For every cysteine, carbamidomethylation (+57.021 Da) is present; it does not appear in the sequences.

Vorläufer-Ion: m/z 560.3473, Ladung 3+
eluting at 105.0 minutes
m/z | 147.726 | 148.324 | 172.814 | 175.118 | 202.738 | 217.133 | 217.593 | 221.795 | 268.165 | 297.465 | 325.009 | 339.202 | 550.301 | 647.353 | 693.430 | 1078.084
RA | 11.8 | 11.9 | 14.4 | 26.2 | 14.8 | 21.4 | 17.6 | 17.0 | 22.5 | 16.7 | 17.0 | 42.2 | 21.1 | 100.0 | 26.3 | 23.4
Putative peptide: ILQPGLAILIPFLDR (confidence 0.90)
Modified residues: none
Precursor mass error: +1.1 ppm
Intensity explained: 59%
Bond coverage: 4 of 14
From protein: Stomatin-like protein 2, mitochondrial (MMYC01_202508, A0A175WDE0)
Location: 113-127
Precursor neutral mass: 1678.020 Da
Order not shown by the fragments: I1-A7, F12-D14
Annotation:
m/z 647.353: y5
m/z 339.202: int LQP
m/z 693.430: b7
m/z 175.118: y1
m/z 268.165: int PGL
m/z 550.301: y4

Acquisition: The sample analysed here came from Madurella mycetomatis. Recorded for this sample: strain: MM55; material: mycelia; treatment: iron limitation; time: 7 days; medium: iron-deplete yeast nitrogen base with glucose and glutamine, pH 6.5; extract: SDS lysate, FASP tryptic digest. Proteins were subjected to digestion with trypsin. Fragment spectra were generated by HCD and measured on Q Exactive.